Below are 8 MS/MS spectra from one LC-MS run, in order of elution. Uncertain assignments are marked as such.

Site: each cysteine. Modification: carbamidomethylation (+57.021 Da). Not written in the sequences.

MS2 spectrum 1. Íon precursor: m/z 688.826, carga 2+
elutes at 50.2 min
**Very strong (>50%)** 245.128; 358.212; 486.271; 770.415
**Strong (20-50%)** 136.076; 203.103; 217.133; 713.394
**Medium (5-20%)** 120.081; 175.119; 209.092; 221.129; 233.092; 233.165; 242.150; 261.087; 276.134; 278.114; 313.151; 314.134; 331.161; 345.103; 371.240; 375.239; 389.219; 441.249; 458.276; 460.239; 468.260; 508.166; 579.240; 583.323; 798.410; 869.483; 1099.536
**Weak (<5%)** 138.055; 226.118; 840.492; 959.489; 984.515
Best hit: YNS[Formyl]DVGPSGTPVR
Posterior probability: 0.90
Calculated mass: 1375.6368 Da
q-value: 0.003
Observed mass: 1375.637 Da
Annotated peaks: 136.076 -> Y immonium | 175.119 -> y1+ | 261.087 -> b2-NH3+ | 278.114 -> b2+ | 345.103 -> internal NS[Formyl]D | 371.240 -> y3+ | 508.166 -> b4+ | 713.394 -> y7+ | 770.415 -> y8+ | 869.483 -> y9+ | 984.515 -> y10+ | 1099.536 -> y11+

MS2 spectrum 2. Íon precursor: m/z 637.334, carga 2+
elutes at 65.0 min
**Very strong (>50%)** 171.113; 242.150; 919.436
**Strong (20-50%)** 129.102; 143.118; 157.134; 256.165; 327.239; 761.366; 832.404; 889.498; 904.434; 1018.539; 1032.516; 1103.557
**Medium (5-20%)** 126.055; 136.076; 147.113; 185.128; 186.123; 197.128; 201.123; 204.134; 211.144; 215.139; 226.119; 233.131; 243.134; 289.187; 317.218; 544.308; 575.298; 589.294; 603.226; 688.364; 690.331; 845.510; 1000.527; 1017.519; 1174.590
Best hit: VAAISAADE[Methyl]EVGK
Posterior probability: 0.30
Competing matches: VAAISAADEE[Methyl]VGK (0.30)
Same sequence; the site is what is uncertain.
Observed mass: 1272.653 Da
Annotated peaks, assuming the first: 129.102 -> y1-H2O+ | 143.118 -> a2+ | 147.113 -> y1+ | 157.134 -> internal AI-CO | 171.113 -> b2+ | 185.128 -> internal AI | 186.123 -> y2-H2O+ | 201.123 -> internal IS | 204.134 -> y2+ | 242.150 -> b3+ | 256.165 -> internal AAI | 575.298 -> y5+ | 690.331 -> y6+ | 761.366 -> y7+ | 832.404 -> y8+ | 919.436 -> y9+ | 1032.516 -> y10+ | 1103.557 -> y11+ | 1174.590 -> y12+

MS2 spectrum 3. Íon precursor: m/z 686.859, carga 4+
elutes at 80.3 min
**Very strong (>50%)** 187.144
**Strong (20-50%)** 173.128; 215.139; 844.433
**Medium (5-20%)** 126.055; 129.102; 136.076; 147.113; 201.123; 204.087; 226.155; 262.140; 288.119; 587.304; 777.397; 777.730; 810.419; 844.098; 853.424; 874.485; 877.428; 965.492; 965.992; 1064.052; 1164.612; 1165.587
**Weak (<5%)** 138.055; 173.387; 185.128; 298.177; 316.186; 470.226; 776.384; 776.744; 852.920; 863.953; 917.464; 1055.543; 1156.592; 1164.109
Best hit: TITVSAELPKPSISSNN[HexNAc]SKPVEDK
Posterior probability: 0.15
Competing matches: TITVSAELPKPSISSN[HexNAc]NSKPVEDK (0.10)
Same sequence; the site is what is uncertain.
Observed mass: 2743.407 Da
Annotated peaks, assuming the first: 129.102 -> y1-H2O+ | 147.113 -> y1+ | 173.128 -> internal TV-CO | 187.144 -> a2+ | 201.123 -> internal TV | 215.139 -> b2+ | 226.155 -> internal PK | 262.140 -> y2+ | 288.119 -> internal SAE | 298.177 -> b3-H2O+ | 316.186 -> b3+ | 587.304 -> y5+ | 777.397 -> y20+++ | 777.730 -> y20+++ 13C | 810.419 -> y21+++ | 844.098 -> y22+++ | 844.433 -> y22+++ 13C | 852.920 -> y14++ | 853.424 -> y14++ 13C | 965.492 -> y16++ | 965.992 -> y16++ 13C | 1156.592 -> y20-H2O++ | 1165.587 -> y20++

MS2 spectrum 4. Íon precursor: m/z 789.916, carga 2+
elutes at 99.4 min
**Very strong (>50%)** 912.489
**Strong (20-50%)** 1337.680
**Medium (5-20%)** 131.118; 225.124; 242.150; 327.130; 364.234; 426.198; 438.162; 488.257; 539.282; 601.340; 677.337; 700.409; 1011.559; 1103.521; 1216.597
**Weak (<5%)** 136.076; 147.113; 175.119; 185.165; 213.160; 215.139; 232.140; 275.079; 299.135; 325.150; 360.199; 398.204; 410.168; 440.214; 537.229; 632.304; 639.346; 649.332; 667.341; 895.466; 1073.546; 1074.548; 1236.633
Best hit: LQTN[Ammonia-loss]GAVPDVLQQGR
Posterior probability: 0.75
Observed mass: 1577.817 Da
Annotated peaks: 175.119 -> y1+ | 185.165 -> internal VL-CO | 213.160 -> internal VL | 225.124 -> b2-NH3+ | 232.140 -> y2+ | 242.150 -> b2+ | 325.150 -> internal N[Ammonia-loss]GAV | 327.130 -> internal QTN[Ammonia-loss] | 360.199 -> y3+ | 440.214 -> b4+ | 488.257 -> y4+ | 601.340 -> y5+ | 639.346 -> a7+ | 649.332 -> b7-H2O+ | 667.341 -> b7+ | 700.409 -> y6+ | 895.466 -> y8-NH3+ | 912.489 -> y8+ | 1011.559 -> y9+ | 1074.548 -> b11-NH3+ | 1236.633 -> y12+ | 1337.680 -> y13+

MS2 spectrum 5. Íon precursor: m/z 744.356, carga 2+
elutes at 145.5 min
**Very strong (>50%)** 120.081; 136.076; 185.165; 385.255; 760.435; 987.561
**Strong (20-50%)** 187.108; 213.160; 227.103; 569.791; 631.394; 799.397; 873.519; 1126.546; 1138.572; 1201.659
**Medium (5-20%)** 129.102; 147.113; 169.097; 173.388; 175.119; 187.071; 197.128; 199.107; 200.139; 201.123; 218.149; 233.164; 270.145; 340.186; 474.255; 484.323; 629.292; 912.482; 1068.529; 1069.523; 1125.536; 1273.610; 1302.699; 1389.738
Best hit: EGYPEIGLYW[Trp->Kynurenin]EK
Posterior probability: 0.85
Calculated mass: 1486.6980 Da
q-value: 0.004
Observed mass: 1486.697 Da
Annotated peaks: 129.102 -> y1-H2O+ | 136.076 -> Y immonium | 147.113 -> y1+ | 187.071 -> b2+ | 340.186 -> internal PEI | 569.791 -> y9++ | 629.292 -> y4+ | 799.397 -> y6+ | 912.482 -> y7+ | 1138.572 -> y9+

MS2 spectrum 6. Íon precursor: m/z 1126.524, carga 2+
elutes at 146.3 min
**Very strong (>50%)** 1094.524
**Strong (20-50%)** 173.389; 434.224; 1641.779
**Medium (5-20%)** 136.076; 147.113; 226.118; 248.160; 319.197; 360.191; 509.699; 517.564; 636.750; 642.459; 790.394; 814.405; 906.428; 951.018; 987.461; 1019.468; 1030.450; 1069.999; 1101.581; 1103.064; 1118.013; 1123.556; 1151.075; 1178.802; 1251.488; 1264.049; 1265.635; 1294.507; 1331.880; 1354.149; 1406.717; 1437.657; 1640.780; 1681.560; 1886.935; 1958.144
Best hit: ITYM[Oxidation]SPDYAAPTLAGLDDATK + a sodium ion in place of a proton (+21.982 Da) (site open)
Posterior probability: 0.90
Observed mass: 2251.033 Da
Annotated peaks: 136.076 -> Y immonium | 147.113 -> y1+ | 248.160 -> y2+ | 319.197 -> y3+ | 360.191 -> b3-H2O+ | 434.224 -> y4+ | 790.394 -> y8+ | 987.461 -> y19-CH4SO++ | 1019.468 -> y19++ | 1094.524 -> parent-CH4SO++ | 1101.581 -> y11+ | 1118.013 -> parent-NH3++ | 1406.717 -> y14+ | 1640.780 -> y16+ | 1641.779 -> y16+ 13C

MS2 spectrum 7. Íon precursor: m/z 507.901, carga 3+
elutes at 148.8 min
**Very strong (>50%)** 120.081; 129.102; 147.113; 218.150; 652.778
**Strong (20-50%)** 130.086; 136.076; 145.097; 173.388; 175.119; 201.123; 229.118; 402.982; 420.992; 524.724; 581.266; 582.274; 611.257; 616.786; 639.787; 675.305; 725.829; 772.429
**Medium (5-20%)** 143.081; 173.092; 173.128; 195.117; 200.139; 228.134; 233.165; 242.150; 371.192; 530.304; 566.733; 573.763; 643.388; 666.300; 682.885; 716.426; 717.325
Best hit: ATADFYQQLLDAK + a calcium ion in place of two protons (+37.947 Da) (site open)
Posterior probability: 0.90
Observed mass: 1520.681 Da
Annotated peaks: 120.081 -> F immonium | 129.102 -> y1-H2O+ | 130.086 -> y1-NH3+ | 136.076 -> Y immonium | 145.097 -> a2+ | 147.113 -> y1+ | 173.092 -> b2+ | 200.139 -> y2-H2O+ | 201.123 -> y2-NH3+ | 218.150 -> y2+ | 242.150 -> internal QL | 573.763 -> y9-NH3++ | 582.274 -> y9++ | 639.787 -> y10++ | 666.300 -> y11-H2O++ | 675.305 -> y11++ | 725.829 -> y12++

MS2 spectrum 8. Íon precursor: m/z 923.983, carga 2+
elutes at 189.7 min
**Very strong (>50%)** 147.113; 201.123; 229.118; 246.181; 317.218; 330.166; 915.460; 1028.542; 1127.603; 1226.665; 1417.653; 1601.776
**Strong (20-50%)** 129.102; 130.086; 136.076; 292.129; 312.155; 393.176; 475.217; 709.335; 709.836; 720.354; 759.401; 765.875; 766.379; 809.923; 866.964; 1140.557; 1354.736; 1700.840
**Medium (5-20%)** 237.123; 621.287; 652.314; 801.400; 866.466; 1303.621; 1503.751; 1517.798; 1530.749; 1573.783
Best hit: DLTYQVVLGEYNLAVK with a sodium ion in place of a proton (+21.982 Da) (unlocalised)
Posterior probability: 0.90
Observed mass: 1845.951 Da
Annotated peaks: 129.102 -> y1-H2O+ | 130.086 -> y1-NH3+ | 136.076 -> Y immonium | 147.113 -> y1+ | 201.123 -> a2+ | 229.118 -> b2+ | 246.181 -> y2+ | 292.129 -> internal YQ | 312.155 -> b3-H2O+ | 317.218 -> y3+ | 330.166 -> b3+ | 393.176 -> internal TYQ | 475.217 -> b4-H2O+ | 621.287 -> b5+ | 720.354 -> b6+ | 759.401 -> y13++ | 801.400 -> b7-H2O+ | 809.923 -> y14++ | 866.466 -> y15++ | 866.964 -> y15++ 13C | 915.460 -> y8+ | 1028.542 -> y9+ | 1127.603 -> y10+ | 1140.557 -> b10+ | 1226.665 -> y11+ | 1303.621 -> b11+ | 1354.736 -> y12+ | 1417.653 -> b12+ | 1517.798 -> y13+ | 1530.749 -> b13+ | 1573.783 -> a14+ | 1601.776 -> b14+ | 1700.840 -> b15+

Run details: Label-free metaproteomics of stool microbes from healthy volunteers and ulcerative colitis patients, run in parallel with 16S rRNA sequencing, to find proteins differing between the groups. A subset of samples was also enriched with a biotinylated fluorophosphonate probe to profile active serine hydrolases. Sample conditions: organism: human gut microbiota; material: fecal microbes (stool). The digestion used trypsin. Fragmentation by HCD; spectra measured on Orbitrap Fusion.